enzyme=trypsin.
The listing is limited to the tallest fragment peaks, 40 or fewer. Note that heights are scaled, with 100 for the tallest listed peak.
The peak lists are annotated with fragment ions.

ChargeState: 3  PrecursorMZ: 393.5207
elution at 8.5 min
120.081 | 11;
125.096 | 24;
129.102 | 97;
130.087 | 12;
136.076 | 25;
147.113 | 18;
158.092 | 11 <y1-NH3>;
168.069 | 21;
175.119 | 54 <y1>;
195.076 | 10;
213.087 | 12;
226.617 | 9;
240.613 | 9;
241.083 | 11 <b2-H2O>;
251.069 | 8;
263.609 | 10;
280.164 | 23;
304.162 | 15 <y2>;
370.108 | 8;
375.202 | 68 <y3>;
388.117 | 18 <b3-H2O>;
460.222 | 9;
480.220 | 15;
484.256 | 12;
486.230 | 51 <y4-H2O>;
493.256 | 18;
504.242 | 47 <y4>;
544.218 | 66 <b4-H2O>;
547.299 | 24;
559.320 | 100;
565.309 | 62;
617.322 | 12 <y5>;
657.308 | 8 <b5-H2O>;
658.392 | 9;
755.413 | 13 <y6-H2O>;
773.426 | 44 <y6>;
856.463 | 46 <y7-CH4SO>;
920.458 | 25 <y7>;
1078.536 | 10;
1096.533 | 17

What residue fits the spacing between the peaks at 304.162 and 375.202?
The residue matching the gap of 71.040 is alanine (A), residue mass 71.037.

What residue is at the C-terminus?
Arginine, R.

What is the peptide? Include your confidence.
- EEM[Oxidation]RLEAER	0.99